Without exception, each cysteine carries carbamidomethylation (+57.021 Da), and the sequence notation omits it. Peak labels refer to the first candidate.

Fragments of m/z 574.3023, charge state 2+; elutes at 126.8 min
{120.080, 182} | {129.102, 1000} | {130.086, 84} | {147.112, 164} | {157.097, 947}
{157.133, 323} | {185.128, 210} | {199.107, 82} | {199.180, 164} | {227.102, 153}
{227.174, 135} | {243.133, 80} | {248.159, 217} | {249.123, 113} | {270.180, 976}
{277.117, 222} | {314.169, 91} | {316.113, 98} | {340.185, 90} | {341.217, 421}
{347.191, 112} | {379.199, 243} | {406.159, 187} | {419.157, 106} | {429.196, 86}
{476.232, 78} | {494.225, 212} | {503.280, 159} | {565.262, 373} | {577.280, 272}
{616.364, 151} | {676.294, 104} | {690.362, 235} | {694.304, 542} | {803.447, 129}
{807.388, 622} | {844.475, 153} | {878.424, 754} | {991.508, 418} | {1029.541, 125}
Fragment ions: 129.102 a1, 130.086 y1-NH3, 147.112 y1, 157.097 b1, 157.133 int LA-CO, 185.128 int LA, 243.133 int LE, 248.159 y2, 270.180 b2, 314.169 int ALE, 316.113 int EAD, 341.217 b3, 379.199 y3, 419.157 int ADMT, 429.196 int LEAD, 494.225 y4, 565.262 y5, 676.294 y6-H2O, 694.304 y6, 807.388 y7, 878.424 y8, 991.508 y9
Top hit: [Carbamyl]-ILALEADMTK
Match confidence: 0.99
Mods: carbamylation on the N-terminus
Chemical formula: C49H86N12O17S
Residues whose order the peaks leave open: none

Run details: Source species: Homo sapiens. Peptides were produced with trypsin as the protease. Fragmentation | HCD.